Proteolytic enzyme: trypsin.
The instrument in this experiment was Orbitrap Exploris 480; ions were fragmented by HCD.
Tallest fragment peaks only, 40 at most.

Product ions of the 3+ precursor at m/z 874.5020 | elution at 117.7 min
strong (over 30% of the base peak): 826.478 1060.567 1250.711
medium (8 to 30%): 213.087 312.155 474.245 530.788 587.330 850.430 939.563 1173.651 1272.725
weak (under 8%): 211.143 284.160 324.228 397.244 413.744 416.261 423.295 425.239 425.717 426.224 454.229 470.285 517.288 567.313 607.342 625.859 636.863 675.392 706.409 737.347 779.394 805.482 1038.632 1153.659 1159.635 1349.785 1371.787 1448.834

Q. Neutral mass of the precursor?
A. 2620.484 Da, obtained as 3 × (m/z − 1.00728).

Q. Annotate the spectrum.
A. y4 416.261 | y8 826.478 | y8++ 413.744 | y9 +L 939.563 | y9++ 470.285 | y10 +V 1038.632 | y11 +D 1153.659 | y12 +P 1250.711 | y12++ 625.859 | y13 +V 1349.785 | y13++ 675.392 | y14 +V 1448.834 | b2 +IP 211.143 | b6 567.313 | b8 +PD 779.394 | b9 +A 850.430 | b11 +PL 1060.567 | b12 +L 1173.651 | b13 +V 1272.725 | b14 +V 1371.787 | int PD 213.087 | int VPD 312.155 | int PLL 324.228 | int PLLV 423.295 | int PDVL 425.239 | int PEGVA 454.229 | int PDAPLL 607.342

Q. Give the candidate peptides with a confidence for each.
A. IPEGVAPDAPLLVVPDVLPALEALGR
Assignment confidence: probable, 95%
Close rivals: nothing close

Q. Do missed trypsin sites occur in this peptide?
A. Missed cleavages: none.